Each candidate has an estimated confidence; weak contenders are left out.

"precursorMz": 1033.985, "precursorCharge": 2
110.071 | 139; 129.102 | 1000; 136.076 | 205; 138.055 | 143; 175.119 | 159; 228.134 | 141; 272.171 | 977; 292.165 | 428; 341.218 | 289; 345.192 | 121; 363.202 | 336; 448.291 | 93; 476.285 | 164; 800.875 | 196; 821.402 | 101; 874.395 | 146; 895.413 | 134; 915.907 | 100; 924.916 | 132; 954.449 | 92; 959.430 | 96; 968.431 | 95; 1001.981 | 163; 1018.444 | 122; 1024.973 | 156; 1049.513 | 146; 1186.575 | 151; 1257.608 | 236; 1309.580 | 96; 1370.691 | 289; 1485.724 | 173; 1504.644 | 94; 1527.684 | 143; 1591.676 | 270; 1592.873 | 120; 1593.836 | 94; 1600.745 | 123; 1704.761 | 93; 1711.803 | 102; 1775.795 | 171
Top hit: YKAISEELDHALN[Deamidated]DM[Oxidation]TSI
Confidence: 0.99
Mods: deamidation on N13 and oxidation on M15 | Chemical formula: C88H139N21O34S | Explained intensity: 61% | Observed mass: 2065.955 Da | Residues the ladder does not order: Y1-K2, L8-D9
Assignments:
y9 1018.444
y13 1504.644
y14 1591.676
y15 1704.761
y16 1775.795
b2 292.165
b3 363.202
b4 476.285
b7 821.402
b9 1049.513
b10 1186.575
b11 1257.608
b12 1370.691
b13 1485.724
b14 1600.745
b14++ 800.875
b15++ 874.395
b16++ 924.916
b17++ 968.431
y9-CH4SO 954.449
y14-CH4SO 1527.684
y16-CH4SO 1711.803
b3-H2O 345.192
b16-H2O++ 915.907
b17-H2O++ 959.430
a4 448.291
precursor-CH4SO++ 1001.981
precursor-H2O++ 1024.973
immonium H 110.071
immonium Y 136.076

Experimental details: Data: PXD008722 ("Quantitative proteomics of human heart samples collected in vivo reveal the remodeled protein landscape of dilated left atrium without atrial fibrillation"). Species sampled: Homo sapiens. Conditions of this sample: material: right atrium biopsy; clinical group: mitral valve regurgitation; fraction: 10. The enzyme used for digestion was trypsin. Spectra were acquired by HCD fragmentation; the instrument was Q Exactive.